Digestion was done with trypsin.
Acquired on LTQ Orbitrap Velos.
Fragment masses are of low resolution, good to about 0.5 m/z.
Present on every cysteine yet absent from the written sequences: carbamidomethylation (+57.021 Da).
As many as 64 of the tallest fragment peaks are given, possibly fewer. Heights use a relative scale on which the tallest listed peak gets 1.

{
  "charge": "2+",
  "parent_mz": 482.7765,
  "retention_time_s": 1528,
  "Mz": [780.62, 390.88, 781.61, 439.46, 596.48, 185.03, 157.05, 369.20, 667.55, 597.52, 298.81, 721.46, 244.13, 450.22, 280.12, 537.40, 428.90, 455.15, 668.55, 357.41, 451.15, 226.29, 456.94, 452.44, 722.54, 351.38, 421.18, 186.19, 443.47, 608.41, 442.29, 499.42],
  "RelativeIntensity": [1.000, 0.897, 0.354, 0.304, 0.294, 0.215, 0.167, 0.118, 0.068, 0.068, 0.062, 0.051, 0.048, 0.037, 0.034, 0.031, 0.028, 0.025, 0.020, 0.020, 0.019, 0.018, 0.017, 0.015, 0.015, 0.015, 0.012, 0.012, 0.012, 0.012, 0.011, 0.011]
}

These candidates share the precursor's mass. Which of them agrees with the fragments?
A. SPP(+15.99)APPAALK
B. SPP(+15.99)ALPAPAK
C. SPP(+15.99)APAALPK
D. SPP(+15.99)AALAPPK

The answer is C.

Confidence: fairly confident
Peak identities: y8 = 780.62, y8^2 = 390.88, y8 isotope = 781.61, y9^2 = 439.46, y6 = 596.48, b2 = 185.03, a2 = 157.05, b4 = 369.20, y7 = 667.55, y6 isotope = 597.52, y6^2 = 298.81, b8 = 721.46, y2 = 244.13, b3-H2O = 280.12, b6 = 537.40, y7 isotope = 668.55, b8 isotope = 722.54, b7 = 608.41